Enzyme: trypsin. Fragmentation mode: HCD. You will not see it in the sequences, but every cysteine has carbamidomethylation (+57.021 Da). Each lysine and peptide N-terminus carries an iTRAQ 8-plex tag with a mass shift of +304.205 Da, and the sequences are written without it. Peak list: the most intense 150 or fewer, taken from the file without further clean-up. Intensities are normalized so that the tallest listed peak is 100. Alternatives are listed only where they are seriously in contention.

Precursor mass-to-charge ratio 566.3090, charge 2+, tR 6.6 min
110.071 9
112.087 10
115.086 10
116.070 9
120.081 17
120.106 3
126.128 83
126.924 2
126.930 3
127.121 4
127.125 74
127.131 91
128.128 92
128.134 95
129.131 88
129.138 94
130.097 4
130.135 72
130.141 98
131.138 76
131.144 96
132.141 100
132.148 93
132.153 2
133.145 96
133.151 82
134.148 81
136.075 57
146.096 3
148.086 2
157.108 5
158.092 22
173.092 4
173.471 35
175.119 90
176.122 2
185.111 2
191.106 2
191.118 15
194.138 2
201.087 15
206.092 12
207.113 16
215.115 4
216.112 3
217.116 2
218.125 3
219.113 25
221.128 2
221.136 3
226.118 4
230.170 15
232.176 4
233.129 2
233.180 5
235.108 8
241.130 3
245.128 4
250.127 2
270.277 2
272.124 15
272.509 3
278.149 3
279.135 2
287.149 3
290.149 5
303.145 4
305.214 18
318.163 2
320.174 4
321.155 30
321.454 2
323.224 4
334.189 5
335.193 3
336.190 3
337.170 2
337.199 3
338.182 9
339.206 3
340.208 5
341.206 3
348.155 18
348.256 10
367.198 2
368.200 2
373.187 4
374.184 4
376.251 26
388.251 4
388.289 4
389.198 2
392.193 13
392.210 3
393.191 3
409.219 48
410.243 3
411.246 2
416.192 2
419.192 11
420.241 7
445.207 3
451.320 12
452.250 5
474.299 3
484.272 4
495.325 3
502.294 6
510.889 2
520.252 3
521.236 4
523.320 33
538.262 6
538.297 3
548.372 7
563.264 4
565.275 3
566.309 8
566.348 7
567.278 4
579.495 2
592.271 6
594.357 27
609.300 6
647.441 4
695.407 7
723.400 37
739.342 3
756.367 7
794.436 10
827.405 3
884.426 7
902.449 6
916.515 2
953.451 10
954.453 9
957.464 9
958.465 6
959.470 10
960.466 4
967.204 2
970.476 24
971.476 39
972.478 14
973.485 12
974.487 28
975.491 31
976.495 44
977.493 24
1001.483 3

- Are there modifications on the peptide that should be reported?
  No modification to report.

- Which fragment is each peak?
  - y1 +R, 175.119
- y2 +Y, 338.182
- y3 +A, 409.219
- y4 +E, 538.262
- y5 +A, 609.300
- y6 +F, 756.367
- b1 +A, 376.251
- b2 +F, 523.320
- b3 +A, 594.357
- b4 +E, 723.400
- b5 +A, 794.436
- y1-H2O, 157.108
- y1-NH3, 158.092
- y2-H2O, 320.174
- y2-NH3, 321.155
- y3-NH3, 392.193
- y4-H2O, 520.252
- y4-NH3, 521.236
- y5-NH3, 592.271
- y6-NH3, 739.342
- a1, 348.256
- a2, 495.325
- a4, 695.407
- precursor++, 566.309
- internal AEA, 272.124
- internal FAE, 348.155
- internal FAEA, 419.192
- imm. R-NH3, 112.087
- imm. Y, 136.075
- tag ion, 305.214
- reporter, 120.106
- y1 isotope, 176.122
- y3-NH3 isotope, 393.191

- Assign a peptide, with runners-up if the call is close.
  * AFAEAYR (99%)

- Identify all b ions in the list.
  b1, b2, b3, b4 and b5.

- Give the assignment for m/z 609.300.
  Peak m/z 609.300 -> y5: the last 5 residues (AEAYR), charge 1+.

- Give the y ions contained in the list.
  y1, y2, y3, y4, y5 and y6.

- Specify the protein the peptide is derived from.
  Mitochondrial import inner membrane translocase subunit TIM16 (PAM16, P42949), residues 20 to 26.